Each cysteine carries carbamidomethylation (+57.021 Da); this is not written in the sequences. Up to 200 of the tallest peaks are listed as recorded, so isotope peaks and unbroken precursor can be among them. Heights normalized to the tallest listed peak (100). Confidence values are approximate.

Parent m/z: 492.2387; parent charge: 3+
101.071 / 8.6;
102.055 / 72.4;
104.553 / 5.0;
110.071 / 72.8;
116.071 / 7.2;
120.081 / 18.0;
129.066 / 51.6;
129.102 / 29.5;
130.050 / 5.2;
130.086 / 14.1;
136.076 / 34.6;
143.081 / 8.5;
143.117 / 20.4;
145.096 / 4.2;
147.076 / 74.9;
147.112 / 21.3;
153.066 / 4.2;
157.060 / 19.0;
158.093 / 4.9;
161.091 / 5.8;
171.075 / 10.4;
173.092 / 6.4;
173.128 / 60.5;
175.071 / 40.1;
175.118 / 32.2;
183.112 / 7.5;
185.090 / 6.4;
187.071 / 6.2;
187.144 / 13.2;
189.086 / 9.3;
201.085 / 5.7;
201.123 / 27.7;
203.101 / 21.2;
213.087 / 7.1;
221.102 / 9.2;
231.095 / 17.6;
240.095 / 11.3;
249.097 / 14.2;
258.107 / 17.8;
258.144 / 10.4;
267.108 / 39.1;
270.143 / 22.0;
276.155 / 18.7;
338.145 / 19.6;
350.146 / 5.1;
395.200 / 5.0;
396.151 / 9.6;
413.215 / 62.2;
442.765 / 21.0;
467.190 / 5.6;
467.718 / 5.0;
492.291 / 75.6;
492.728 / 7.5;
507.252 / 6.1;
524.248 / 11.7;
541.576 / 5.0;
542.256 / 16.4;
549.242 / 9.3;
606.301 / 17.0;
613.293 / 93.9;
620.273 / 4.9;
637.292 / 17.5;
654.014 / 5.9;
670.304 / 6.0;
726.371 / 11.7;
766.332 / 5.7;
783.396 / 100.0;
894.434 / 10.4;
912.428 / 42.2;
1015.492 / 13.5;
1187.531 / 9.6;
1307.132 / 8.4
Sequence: SSISSTEGIAEHEK
How sure: 99%
Not ruled out: none close
Molecular formula: C60H99N17O26 | Theoretical neutral mass: 1473.6947 Da | Precursor mass error: -0.3 ppm | Protein match: YARHG domain-containing protein (HMPREF9195_00925, A0AA87TF54) | Stretches of unproven order: none
Explained peaks: 102.055: Imm-E, 110.071: Imm-H, 129.102: y1-H2O, 130.086: y1-NH3, 147.076: a2, 147.112: y1, 157.060: b2-H2O, 161.091: int(ST-CO), 171.075: int(ST-H2O), 173.092: int(AE-CO), 173.128: int(SI-CO), 175.071: b2, 183.112: int(SI-H2O), 187.071: int(EG), 189.086: int(ST), 201.085: int(AE), 201.123: int(SI), 203.101: int(TE-CO), 213.087: int(TE-H2O), 231.095: int(TE), 249.097: int(EH-H2O), 258.144: y2-H2O, 267.108: int(EH), 270.143: b3-H2O, 276.155: y2, 338.145: int(AEH), 395.200: y3-H2O, 396.151: int(EHE), 413.215: y3, 467.190: int(AEHE), 507.252: y9++, 524.248: y4-H2O, 542.256: y4, 613.293: y5, 726.371: y6, 783.396: y7, 894.434: y8-H2O, 912.428: y8, 1187.531: y11

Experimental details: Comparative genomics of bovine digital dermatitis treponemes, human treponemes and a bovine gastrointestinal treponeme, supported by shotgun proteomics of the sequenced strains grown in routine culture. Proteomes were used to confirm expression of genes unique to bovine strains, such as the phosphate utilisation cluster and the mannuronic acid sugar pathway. Sample details: material: cell pellet. Protein digestion was performed with trypsin. Instrument | Q Exactive.